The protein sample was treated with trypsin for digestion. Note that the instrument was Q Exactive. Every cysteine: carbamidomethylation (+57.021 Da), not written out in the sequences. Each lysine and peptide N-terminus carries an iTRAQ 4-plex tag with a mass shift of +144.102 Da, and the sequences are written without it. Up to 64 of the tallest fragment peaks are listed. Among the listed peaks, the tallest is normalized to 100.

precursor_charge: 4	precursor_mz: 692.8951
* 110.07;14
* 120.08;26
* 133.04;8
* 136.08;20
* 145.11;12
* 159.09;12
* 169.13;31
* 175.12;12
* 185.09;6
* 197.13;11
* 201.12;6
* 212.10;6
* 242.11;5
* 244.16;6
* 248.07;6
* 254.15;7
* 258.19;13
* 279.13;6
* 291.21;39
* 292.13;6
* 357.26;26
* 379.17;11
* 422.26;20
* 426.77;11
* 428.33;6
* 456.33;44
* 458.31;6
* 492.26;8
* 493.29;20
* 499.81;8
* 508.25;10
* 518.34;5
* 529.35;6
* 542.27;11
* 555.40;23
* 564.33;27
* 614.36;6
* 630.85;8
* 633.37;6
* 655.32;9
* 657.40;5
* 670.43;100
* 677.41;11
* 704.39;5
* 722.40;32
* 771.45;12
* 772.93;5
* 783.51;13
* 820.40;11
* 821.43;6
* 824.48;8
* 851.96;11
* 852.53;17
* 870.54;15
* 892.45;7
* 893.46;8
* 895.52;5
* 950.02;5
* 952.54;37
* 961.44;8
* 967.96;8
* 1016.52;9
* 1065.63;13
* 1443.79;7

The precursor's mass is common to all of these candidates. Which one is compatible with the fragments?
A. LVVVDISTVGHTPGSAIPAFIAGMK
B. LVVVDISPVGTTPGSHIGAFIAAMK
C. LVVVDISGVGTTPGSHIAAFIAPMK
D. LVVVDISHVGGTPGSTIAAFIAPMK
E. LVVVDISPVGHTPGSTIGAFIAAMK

B, that is, LVVVDISPVGTTPGSHIGAFIAAMK.

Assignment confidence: 99%
Ions assigned:
* 291.21 = y1+
* 422.26 = y2+
* 493.29 = y3+
* 564.33 = y4+
* 677.41 = y5+
* 824.48 = y6+
* 895.52 = y7+
* 952.54 = y8+
* 1065.63 = y9+
* 1443.79 = y13+
* 722.40 = y13++
* 772.93 = y14++
* 851.96 = y16++
* 950.02 = y18++
* 258.19 = b1+
* 357.26 = b2+
* 456.33 = b3+
* 555.40 = b4+
* 670.43 = b5+
* 783.51 = b6+
* 870.54 = b7+
* 852.53 = b7-H2O+
* 428.33 = a3+
* 169.13 = internal PV-CO
* 185.09 = internal SP
* 197.13 = internal PV
* 201.12 = internal IS
* 242.11 = internal PGS
* 254.15 = internal PVG
* 379.17 = internal PGSH
* 492.26 = internal PGSHI
* 110.07 = imm(H)
* 120.08 = imm(F)
* 145.11 = tag ion